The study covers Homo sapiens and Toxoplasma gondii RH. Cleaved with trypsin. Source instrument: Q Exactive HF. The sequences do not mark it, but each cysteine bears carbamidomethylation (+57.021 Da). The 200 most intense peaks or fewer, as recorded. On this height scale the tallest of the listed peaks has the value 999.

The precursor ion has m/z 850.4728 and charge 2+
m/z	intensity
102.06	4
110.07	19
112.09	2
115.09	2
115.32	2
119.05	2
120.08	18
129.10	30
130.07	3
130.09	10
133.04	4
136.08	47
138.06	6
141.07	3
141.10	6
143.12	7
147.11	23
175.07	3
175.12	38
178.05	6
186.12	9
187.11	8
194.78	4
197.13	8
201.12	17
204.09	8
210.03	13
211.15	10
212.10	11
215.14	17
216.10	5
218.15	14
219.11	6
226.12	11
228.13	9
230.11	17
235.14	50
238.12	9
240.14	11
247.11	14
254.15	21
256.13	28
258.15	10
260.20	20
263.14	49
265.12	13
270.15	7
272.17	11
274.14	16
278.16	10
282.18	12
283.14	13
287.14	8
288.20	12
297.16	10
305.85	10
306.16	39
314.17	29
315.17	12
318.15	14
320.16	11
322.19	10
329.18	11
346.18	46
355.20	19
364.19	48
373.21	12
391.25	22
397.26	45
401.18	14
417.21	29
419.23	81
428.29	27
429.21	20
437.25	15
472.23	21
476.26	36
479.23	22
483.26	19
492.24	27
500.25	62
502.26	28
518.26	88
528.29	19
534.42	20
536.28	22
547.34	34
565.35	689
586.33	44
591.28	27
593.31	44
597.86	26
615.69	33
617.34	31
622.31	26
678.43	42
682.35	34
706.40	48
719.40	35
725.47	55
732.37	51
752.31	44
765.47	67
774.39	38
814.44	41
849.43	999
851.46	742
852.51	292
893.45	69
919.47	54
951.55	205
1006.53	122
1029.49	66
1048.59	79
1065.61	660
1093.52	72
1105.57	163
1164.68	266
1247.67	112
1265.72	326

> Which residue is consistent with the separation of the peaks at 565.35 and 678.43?
Observed difference: 113.08. Matching residue: leucine or isoleucine (L/I). Residue mass: 113.08.

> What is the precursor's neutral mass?
That works out to 1698.931 Da: (m/z − 1.00728) × 2.

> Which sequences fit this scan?
VYTATVNVSSIPAHLK
Estimated probability: 99%

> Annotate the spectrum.
147.11 y1; 260.20 y2; 397.26 y3; 565.35 y5; 678.43 y6; 765.47 y7; 951.55 y9; 1065.61 y10; 1164.68 y11; 1265.72 y12; 719.40 y14^2; 263.14 b2; 364.19 b3; 536.28 b5; 129.10 y1-18; 130.09 y1-17; 1048.59 y10-17; 346.18 b3-18; 417.21 b4-18; 518.26 b5-18; 617.34 b6-18; 235.14 a2; 175.07 internal SS; 187.11 internal VS; 201.12 internal TV; 247.11 internal YT-18; 256.13 internal TAT-18; 265.12 internal YT; 274.14 internal TAT; 282.18 internal IPA; 306.16 internal PAH; 315.17 internal TVN; 322.19 internal AHL; 373.21 internal TATV; 110.07 imm. H; 136.08 imm. Y

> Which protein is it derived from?
Inhibitor of cysteine protease 1 (TGRH88_072490, A0A7J6K3P3, Toxoplasma gondii), residues 92 to 107.

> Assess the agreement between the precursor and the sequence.
Using the theoretical m/z of 850.4725, one obtains an error of +0.3 ppm.

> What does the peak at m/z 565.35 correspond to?
The signal at m/z 565.35 corresponds to y5, namely the last 5 residues (PAHLK), charge 1+.